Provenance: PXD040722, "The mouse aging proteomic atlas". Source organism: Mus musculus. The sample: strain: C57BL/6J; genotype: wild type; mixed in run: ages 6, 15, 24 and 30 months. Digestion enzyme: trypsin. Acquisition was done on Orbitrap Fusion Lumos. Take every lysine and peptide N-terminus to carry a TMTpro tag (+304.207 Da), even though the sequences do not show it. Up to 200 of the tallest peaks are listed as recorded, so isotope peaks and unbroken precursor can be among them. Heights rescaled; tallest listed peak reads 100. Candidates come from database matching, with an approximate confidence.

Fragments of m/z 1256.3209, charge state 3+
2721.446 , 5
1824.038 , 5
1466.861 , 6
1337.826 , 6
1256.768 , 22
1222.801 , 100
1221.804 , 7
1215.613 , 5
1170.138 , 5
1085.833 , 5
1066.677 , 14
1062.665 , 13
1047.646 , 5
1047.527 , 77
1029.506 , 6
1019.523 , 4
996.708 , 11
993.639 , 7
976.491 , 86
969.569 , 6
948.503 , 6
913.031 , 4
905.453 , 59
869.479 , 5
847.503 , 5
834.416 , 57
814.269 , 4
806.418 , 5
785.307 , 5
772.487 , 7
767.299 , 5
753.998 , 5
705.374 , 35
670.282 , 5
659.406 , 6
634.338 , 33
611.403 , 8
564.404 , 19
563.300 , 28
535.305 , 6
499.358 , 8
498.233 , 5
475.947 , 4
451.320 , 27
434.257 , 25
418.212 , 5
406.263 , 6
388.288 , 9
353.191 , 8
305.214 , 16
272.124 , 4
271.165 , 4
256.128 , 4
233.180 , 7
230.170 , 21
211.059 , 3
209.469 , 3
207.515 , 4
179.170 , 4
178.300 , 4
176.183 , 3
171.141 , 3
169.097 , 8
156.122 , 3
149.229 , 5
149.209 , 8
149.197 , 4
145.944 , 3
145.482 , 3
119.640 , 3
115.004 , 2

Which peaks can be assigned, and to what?
internal AP = 169.097, internal PAS = 256.128, internal EAA = 272.124, tag ion = 305.214, a1 = 406.263, b1 = 434.257, y1 = 451.320, internal PASQN = 498.233, a2 = 535.305, b2 = 563.300, y2 = 564.404, b3 = 634.338, internal PEK = 659.406, b4 = 705.374, internal PEKL = 772.487, a5 = 806.418, b5 = 834.416, y9²⁺ = 847.503, b6 = 905.453, b7 = 976.491, y3 = 996.708, b8 = 1047.527, b10 = 1215.613, y5 = 1222.801, y6 = 1337.826, y7 = 1466.861

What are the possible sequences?
EEAAEAAAPASQNGDDLENLEDPEKLK (very strong)

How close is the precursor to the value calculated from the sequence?
m/z (calc) = 1256.3195; error = +1.1 ppm.

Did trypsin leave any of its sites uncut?
The peptide has 1, after K25.